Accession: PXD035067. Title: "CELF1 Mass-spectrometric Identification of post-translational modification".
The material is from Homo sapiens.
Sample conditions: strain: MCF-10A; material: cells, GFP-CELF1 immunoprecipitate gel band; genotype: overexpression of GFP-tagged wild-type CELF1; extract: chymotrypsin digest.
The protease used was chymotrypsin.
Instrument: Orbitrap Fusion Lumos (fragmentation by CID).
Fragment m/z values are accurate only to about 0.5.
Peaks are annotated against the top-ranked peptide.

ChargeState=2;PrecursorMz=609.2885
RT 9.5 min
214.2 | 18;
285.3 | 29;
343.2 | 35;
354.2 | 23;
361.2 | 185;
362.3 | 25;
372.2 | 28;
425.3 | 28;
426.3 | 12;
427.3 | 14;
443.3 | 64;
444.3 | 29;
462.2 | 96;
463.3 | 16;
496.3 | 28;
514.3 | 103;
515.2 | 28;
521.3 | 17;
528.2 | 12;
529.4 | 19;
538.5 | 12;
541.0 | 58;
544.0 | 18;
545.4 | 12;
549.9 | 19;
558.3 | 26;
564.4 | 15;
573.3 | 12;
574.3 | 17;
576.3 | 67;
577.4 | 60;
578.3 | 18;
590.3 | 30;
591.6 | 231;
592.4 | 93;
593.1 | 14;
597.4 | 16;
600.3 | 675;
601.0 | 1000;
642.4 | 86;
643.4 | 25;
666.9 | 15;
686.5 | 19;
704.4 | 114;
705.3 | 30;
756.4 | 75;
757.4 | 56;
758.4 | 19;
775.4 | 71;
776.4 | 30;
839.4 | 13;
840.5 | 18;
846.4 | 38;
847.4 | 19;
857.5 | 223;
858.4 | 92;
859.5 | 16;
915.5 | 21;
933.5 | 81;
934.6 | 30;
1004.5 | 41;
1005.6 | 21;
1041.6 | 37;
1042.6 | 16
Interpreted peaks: 285.3: b4; 343.2: y4-H2O; 354.2: b5-H2O; 361.2: y4; 362.3: y4 M+1; 372.2: b5; 425.3: b6-H2O; 443.3: b6; 462.2: y5; 463.3: y5 M+1; 496.3: b7-H2O; 514.3: b7; 515.2: b7 M+1; 558.3: y6-H2O; 576.3: y6; 600.3: precursor-H2O^2; 642.4: b8; 643.4: b8 M+1; 704.4: y7; 705.3: y7 M+1; 756.4: b9; 775.4: y8; 776.4: y8 M+1; 846.4: y9; 847.4: y9 M+1; 857.5: b10; 858.4: b10 M+1; 915.5: y10-H2O; 933.5: y10; 934.6: y10 M+1; 1004.5: y11; 1005.6: y11 M+1; 1041.6: b12; 1042.6: b12 M+1
Top hit: AAAASAAQNTPSGT 99%
Mods: none
Elemental formula: C48H80N16O21
Share of listed intensity explained: 57%
Protein match: CUGBP Elav-like family member 1 (CELF1, Q92879)
Residues: 268-281
Protein's organism: Homo sapiens
Specificity: one end was not made by the enzyme
Residues the ladder does not order: P11-S12, G13-T14